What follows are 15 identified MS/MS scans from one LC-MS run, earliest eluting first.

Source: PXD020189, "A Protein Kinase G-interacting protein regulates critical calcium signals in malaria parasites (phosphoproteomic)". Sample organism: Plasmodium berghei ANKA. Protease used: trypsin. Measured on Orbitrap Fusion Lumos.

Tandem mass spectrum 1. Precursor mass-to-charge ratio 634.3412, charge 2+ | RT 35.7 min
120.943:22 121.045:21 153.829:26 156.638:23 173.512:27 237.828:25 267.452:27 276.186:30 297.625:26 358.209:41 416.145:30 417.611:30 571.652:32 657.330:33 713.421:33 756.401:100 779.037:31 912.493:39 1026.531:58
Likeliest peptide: GALGGGVVANNPNK [highly likely, 90%]
Chemical formula: C53H90N18O18 | Protein's organism: Plasmodium berghei | Order not fixed by the main ion series: G1-L3, G6-V7, A9-N11, P12-K14
Ions assigned:
* 358.209 = y(3)
* 657.330 = y(6)
* 756.401 = y(7)
* 912.493 = y(9)
* 1026.531 = y(11)

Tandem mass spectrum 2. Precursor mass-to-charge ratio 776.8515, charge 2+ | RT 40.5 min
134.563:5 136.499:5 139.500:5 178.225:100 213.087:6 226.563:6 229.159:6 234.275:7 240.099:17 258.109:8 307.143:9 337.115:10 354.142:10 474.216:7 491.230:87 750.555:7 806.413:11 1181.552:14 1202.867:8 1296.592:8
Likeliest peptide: EQNPDYTTIPSC[Carbamidomethyl]K [highly likely, 90%]
Chemical formula: C65H101N17O25S | Protein's organism: Plasmodium berghei | Order not fixed by the main ion series: E1-Q2, P4-Y6, T7-I9, P10-S11, C12-K13
Ions assigned:
* 213.087 = internal PD
* 240.099 = b(2)-H2O
* 258.109 = b(2)
* 307.143 = y(2)
* 354.142 = b(3)-H2O
* 491.230 = y(4)
* 806.413 = y(7)
* 1181.552 = y(10)

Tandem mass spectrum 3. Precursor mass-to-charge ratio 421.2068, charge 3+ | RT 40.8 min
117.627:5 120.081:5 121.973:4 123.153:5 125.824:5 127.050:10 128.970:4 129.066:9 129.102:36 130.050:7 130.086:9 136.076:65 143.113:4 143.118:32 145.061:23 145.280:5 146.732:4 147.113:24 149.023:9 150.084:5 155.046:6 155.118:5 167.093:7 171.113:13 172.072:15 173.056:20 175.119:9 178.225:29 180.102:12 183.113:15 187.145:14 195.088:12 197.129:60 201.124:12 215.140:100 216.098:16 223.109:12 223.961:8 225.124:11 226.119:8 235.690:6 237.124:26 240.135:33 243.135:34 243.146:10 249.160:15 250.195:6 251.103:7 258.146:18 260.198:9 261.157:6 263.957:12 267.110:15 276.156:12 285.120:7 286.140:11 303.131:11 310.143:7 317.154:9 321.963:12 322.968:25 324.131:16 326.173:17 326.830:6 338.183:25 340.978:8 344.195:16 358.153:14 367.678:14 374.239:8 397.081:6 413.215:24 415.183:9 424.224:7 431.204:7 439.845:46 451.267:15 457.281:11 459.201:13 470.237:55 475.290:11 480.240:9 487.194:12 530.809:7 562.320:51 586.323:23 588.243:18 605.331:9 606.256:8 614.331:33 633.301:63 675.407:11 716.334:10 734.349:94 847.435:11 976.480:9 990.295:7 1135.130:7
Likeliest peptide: DGIEITYGHEK [almost certain, 99%]
Chemical formula: C55H84N14O20 | Protein's organism: Plasmodium berghei | Order not fixed by the main ion series: D1-G2
Ions assigned:
* 129.102 = y(1)-H2O
* 130.086 = y(1)-NH3
* 136.076 = Imm-Y
* 145.061 = a(2)
* 147.113 = y(1)
* 155.046 = b(2)-H2O
* 173.056 = b(2)
* 258.146 = a(3)
* 276.156 = y(2)
* 286.140 = b(3)
* 317.154 = y(5)²⁺
* 324.131 = internal GHE
* 358.153 = internal YGH
* 367.678 = y(6)²⁺
* 413.215 = y(3)
* 415.183 = b(4)
* 424.224 = y(7)²⁺
* 459.201 = internal TYGH
* 470.237 = y(4)
* 487.194 = internal YGHE
* 633.301 = y(5)
* 716.334 = y(6)-H2O
* 734.349 = y(6)
* 847.435 = y(7)
* 976.480 = y(8)

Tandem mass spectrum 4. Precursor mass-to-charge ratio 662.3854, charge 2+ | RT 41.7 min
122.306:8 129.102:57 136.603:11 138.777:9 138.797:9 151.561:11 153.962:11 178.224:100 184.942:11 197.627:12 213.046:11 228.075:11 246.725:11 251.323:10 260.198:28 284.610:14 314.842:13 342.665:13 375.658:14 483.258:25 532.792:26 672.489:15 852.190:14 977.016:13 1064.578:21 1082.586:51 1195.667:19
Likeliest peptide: KLTEEIHNVLK [highly likely, 90%]
Chemical formula: C59H102N16O18 | Protein's organism: Plasmodium berghei | Order not fixed by the main ion series: T3-N8, L10-K11
Ions assigned:
* 129.102 = y(1)-H2O
* 260.198 = y(2)
* 483.258 = b(8)²⁺
* 532.792 = b(9)²⁺
* 1064.578 = b(9)
* 1082.586 = y(9)
* 1195.667 = y(10)

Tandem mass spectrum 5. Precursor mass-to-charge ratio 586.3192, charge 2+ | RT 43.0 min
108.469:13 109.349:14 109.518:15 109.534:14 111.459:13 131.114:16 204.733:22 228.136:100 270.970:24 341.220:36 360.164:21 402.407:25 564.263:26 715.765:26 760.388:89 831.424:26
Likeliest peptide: LNIAPVSDQSK [highly likely, 90%]
Chemical formula: C50H86N14O18 | Protein's organism: Plasmodium berghei | Order not fixed by the main ion series: L1-N2, P5-V6, S7-K11
Ions assigned:
* 228.136 = b(2)
* 341.220 = b(3)
* 564.263 = y(5)
* 760.388 = y(7)
* 831.424 = y(8)

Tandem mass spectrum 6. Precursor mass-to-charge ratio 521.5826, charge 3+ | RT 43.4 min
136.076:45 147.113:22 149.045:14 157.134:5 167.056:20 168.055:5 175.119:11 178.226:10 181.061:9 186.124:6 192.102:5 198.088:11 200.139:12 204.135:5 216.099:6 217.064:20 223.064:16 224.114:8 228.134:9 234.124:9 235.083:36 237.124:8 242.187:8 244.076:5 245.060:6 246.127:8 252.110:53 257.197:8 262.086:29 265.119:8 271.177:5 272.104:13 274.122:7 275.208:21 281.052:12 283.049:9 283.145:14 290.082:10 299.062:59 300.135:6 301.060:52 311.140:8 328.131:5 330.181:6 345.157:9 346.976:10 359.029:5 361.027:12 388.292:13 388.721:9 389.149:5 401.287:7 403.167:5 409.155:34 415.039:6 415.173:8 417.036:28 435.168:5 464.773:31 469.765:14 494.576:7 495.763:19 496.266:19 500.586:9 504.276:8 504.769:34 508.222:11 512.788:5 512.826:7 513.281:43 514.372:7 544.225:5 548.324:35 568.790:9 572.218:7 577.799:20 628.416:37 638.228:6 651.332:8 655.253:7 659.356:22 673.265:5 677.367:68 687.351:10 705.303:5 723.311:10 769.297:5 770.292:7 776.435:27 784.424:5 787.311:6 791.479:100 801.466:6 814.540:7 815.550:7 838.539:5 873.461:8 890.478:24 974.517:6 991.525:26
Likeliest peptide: M[Oxidation]NFYTNVEC[Carbamidomethyl]IKK [almost certain, 99%]
Chemical formula: C68H107N17O21S2 | Protein's organism: Plasmodium berghei | Order not fixed by the main ion series: M1-N2
Ions assigned:
* 136.076 = Imm-Y
* 147.113 = y(1)
* 198.088 = b(2)-CH4SO
* 244.076 = b(2)-H2O
* 245.060 = b(2)-NH3
* 257.197 = y(2)-H2O
* 262.086 = b(2)
* 275.208 = y(2)
* 330.181 = y(5)-H2O²⁺
* 345.157 = b(3)-CH4SO
* 388.292 = y(3)
* 388.721 = y(6)²⁺
* 389.149 = internal VEC[Carbamidomethyl]
* 403.167 = internal EC[Carbamidomethyl]I
* 409.155 = b(3)
* 496.266 = y(8)²⁺
* 508.222 = b(4)-CH4SO
* 544.225 = a(4)
* 548.324 = y(4)
* 568.790 = y(9)-H2O²⁺
* 572.218 = b(4)
* 577.799 = y(9)²⁺
* 651.332 = y(10)²⁺
* 655.253 = b(5)-H2O
* 659.356 = y(5)-H2O
* 673.265 = b(5)
* 677.367 = y(5)
* 723.311 = b(6)-CH4SO
* 769.297 = b(6)-H2O
* 776.435 = y(6)
* 787.311 = b(6)
* 890.478 = y(7)
* 991.525 = y(8)
Probable co-eluting peptide: NHYNLILR (2+), giving y(1) 175.119, b(2) 252.110, y(3) 401.287, b(3) 415.173, y(4) 514.372, y(5) 628.416, y(6) 791.479

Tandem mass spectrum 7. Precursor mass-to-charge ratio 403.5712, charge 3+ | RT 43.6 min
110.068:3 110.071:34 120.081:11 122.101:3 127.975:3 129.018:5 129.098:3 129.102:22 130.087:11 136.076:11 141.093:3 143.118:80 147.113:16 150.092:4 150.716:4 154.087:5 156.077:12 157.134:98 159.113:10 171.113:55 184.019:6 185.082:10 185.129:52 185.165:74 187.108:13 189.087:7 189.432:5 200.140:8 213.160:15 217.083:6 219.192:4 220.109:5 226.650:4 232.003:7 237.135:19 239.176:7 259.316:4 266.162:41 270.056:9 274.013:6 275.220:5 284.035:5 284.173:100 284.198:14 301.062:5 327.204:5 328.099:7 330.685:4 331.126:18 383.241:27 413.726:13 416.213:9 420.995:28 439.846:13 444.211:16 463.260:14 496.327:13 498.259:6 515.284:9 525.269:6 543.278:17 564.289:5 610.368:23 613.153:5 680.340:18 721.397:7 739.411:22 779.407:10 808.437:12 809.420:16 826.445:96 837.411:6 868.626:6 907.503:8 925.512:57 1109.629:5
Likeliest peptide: VAIVSENLVHK [almost certain, 99%]
Chemical formula: C54H93N15O16 | Protein's organism: Plasmodium berghei | Order not fixed by the main ion series: none
Ions assigned:
* 110.071 = Imm-H
* 129.102 = y(1)-H2O
* 130.087 = y(1)-NH3
* 143.118 = a(2)
* 147.113 = y(1)
* 157.134 = internal AI-CO
* 159.113 = internal VS-CO
* 171.113 = b(2)
* 185.129 = internal AI
* 185.165 = internal IV-CO
* 187.108 = internal VS
* 189.087 = internal SE-CO
* 213.160 = internal IV
* 217.083 = internal SE
* 237.135 = internal VH
* 266.162 = y(2)-H2O
* 284.173 = y(2)
* 284.198 = b(3)
* 327.204 = internal NLV
* 331.126 = internal SEN
* 383.241 = y(3)
* 413.726 = y(7)²⁺
* 444.211 = internal SENL
* 463.260 = y(8)²⁺
* 496.327 = y(4)
* 610.368 = y(5)
* 721.397 = y(6)-H2O
* 739.411 = y(6)
* 808.437 = y(7)-H2O
* 809.420 = y(7)-NH3
* 826.445 = y(7)
* 907.503 = y(8)-H2O
* 925.512 = y(8)
* 1109.629 = y(10)

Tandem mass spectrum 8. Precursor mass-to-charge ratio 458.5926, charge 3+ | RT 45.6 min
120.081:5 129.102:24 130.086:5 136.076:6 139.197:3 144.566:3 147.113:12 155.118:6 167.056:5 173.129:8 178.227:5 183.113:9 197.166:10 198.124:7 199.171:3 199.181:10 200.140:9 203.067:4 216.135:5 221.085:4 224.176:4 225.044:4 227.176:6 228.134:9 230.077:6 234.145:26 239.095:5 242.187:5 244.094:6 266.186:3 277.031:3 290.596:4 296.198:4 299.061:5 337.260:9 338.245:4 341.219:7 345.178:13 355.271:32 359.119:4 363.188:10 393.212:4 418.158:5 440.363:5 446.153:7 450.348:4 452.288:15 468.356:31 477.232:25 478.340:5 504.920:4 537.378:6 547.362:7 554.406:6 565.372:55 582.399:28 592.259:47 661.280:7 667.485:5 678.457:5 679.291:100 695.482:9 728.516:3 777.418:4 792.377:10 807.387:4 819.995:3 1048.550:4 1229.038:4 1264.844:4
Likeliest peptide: KLILNISDNESK [almost certain, 99%]
Chemical formula: C59H104N16O21 | Protein's organism: Plasmodium berghei | Order not fixed by the main ion series: K1-L2
Ions assigned:
* 129.102 = y(1)-H2O
* 130.086 = y(1)-NH3
* 147.113 = y(1)
* 199.181 = internal LI-CO
* 200.140 = internal LN-CO
* 203.067 = internal SD
* 216.135 = y(2)-H2O
* 224.176 = b(2)-H2O
* 227.176 = internal LI
* 228.134 = internal LN
* 230.077 = internal DN
* 234.145 = y(2)
* 242.187 = b(2)
* 244.094 = internal NE
* 337.260 = b(3)-H2O
* 338.245 = b(3)-NH3
* 341.219 = internal ILN
* 345.178 = y(3)-H2O
* 355.271 = b(3)
* 359.119 = internal DNE
* 363.188 = y(3)
* 440.363 = a(4)
* 446.153 = internal SDNE
* 450.348 = b(4)-H2O
* 468.356 = b(4)
* 477.232 = y(4)
* 554.406 = a(5)
* 565.372 = b(5)-NH3
* 582.399 = b(5)
* 592.259 = y(5)
* 661.280 = y(6)-H2O
* 667.485 = a(6)
* 678.457 = b(6)-NH3
* 679.291 = y(6)
* 695.482 = b(6)
* 792.377 = y(7)

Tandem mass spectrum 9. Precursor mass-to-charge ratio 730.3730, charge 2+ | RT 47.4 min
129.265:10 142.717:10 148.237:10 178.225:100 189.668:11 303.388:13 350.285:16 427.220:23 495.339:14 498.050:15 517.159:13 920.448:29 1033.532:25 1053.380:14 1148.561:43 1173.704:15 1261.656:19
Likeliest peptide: TPIDLNSTESINR [highly likely, 90%]
Chemical formula: C60H102N18O24 | Protein's organism: Plasmodium berghei | Order not fixed by the main ion series: T1-P2, N6-R13
Ions assigned:
* 427.220 = b(4)
* 920.448 = y(8)
* 1033.532 = y(9)
* 1148.561 = y(10)
* 1261.656 = y(11)

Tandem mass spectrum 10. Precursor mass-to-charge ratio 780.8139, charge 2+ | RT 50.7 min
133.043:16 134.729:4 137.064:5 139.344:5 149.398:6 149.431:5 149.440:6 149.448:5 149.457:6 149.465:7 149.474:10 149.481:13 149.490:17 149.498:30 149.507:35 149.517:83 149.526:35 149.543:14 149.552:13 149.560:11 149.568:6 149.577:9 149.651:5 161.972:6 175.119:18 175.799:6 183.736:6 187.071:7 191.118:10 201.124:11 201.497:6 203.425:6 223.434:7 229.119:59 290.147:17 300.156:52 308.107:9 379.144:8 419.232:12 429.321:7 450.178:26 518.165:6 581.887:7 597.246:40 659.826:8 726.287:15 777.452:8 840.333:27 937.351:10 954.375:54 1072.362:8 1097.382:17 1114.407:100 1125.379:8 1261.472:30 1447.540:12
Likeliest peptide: LDAFC[Carbamidomethyl]NNEFC[Carbamidomethyl]DR [almost certain, 99%]
Chemical formula: C64H93N19O23S2 | Protein's organism: Plasmodium berghei | Order not fixed by the main ion series: none
Ions assigned:
* 133.043 = Imm-C(cam)
* 175.119 = y(1)
* 187.071 = internal DA
* 201.124 = a(2)
* 229.119 = b(2)
* 290.147 = y(2)
* 300.156 = b(3)
* 308.107 = internal FC[Carbamidomethyl]
* 379.144 = internal AFC[Carbamidomethyl]
* 450.178 = y(3)
* 518.165 = internal C[Carbamidomethyl]NNE
* 597.246 = y(4)
* 726.287 = y(5)
* 840.333 = y(6)
* 937.351 = y(7)-NH3
* 954.375 = y(7)
* 1097.382 = y(8)-NH3
* 1114.407 = y(8)
* 1261.472 = y(9)
* 1447.540 = y(11)

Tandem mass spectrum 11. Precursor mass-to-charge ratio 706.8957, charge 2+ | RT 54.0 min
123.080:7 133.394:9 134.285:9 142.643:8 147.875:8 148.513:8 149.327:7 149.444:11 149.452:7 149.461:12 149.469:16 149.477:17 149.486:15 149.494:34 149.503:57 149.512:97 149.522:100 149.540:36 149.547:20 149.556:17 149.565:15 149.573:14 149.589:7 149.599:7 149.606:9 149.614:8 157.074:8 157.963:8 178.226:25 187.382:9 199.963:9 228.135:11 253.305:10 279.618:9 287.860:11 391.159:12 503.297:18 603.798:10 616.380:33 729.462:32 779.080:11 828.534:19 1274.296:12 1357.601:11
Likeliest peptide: INNNEVILTINR [highly likely, 90%]
Chemical formula: C60H105N19O20 | Protein's organism: Plasmodium berghei | Order not fixed by the main ion series: I1-N2, N3-E5, T9-R12
Ions assigned:
* 228.135 = b(2)
* 503.297 = y(4)
* 616.380 = y(5)
* 729.462 = y(6)
* 828.534 = y(7)

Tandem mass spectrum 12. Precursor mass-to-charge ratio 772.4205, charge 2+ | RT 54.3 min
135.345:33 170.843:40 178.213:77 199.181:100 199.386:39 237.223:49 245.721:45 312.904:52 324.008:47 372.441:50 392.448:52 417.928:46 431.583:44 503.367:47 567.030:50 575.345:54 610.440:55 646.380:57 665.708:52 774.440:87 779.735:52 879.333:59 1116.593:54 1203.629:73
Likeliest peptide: IINSDQVQASLLDK [highly likely, 90%]
Chemical formula: C66H114N18O24 | Protein's organism: Plasmodium berghei | Order not fixed by the main ion series: I1-N3, D5-V7, S10-K14
Ions assigned:
* 199.181 = a(2)
* 575.345 = y(5)
* 646.380 = y(6)
* 774.440 = y(7)
* 1116.593 = y(10)
* 1203.629 = y(11)

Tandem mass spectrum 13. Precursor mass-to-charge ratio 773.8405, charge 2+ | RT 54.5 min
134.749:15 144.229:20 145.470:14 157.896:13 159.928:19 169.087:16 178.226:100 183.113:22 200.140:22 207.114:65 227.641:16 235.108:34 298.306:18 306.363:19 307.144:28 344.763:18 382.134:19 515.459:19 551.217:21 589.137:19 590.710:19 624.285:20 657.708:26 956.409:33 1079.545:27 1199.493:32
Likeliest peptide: SFINEELYEDC[Carbamidomethyl]K [highly likely, 90%]
Chemical formula: C67H99N15O25S | Protein's organism: Plasmodium berghei | Order not fixed by the main ion series: S1-F2, N4-E5, E6-Y8, E9-D10, C11-K12
Ions assigned:
* 207.114 = a(2)
* 235.108 = b(2)
* 307.144 = y(2)
* 551.217 = y(4)
* 956.409 = y(7)
* 1199.493 = y(9)

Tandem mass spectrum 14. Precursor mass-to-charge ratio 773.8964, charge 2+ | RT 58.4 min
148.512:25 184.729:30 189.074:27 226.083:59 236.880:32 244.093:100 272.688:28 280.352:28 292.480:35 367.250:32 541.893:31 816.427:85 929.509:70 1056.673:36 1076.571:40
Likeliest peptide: ENINFLLNNEQAK [highly likely, 90%]
Chemical formula: C67H107N19O23 | Protein's organism: Plasmodium berghei | Order not fixed by the main ion series: E1-N2, I3-N4, L7-K13
Ions assigned:
* 226.083 = b(2)-H2O
* 244.093 = b(2)
* 816.427 = y(7)
* 929.509 = y(8)
* 1076.571 = y(9)

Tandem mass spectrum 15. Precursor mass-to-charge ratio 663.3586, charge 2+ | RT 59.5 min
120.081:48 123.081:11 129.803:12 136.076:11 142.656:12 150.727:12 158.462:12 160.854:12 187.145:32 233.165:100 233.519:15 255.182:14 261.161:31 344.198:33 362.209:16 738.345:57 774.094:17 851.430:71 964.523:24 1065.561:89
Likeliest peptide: FITILYNNAEK [highly likely, 90%]
Chemical formula: C62H96N14O18 | Protein's organism: Plasmodium berghei | Order not fixed by the main ion series: F1-I2, Y6-K11
Ions assigned:
* 120.081 = Imm-F
* 136.076 = Imm-Y
* 233.165 = a(2)
* 261.161 = b(2)
* 344.198 = b(3)-H2O
* 362.209 = b(3)
* 738.345 = y(6)
* 851.430 = y(7)
* 964.523 = y(8)
* 1065.561 = y(9)